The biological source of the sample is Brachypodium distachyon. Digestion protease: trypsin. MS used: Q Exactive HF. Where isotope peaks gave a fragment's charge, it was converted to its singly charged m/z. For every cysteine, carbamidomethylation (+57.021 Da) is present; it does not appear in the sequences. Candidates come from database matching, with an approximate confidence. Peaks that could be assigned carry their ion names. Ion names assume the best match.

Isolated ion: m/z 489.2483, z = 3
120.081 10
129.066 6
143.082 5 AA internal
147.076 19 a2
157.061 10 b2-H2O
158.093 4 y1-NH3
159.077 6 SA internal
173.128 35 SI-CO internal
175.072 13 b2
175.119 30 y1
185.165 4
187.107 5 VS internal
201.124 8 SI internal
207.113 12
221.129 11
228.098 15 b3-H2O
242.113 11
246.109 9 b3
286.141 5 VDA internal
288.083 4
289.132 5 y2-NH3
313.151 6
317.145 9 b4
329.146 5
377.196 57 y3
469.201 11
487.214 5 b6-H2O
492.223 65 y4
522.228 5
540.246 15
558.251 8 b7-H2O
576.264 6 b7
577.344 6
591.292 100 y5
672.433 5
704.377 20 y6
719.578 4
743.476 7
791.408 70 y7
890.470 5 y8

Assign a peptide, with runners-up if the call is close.
SSAASTAVSIVDAMR (0.99)

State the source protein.
malate dehydrogenase (NADP(+)) (LOC100837587, I1I014), residues 330 to 344.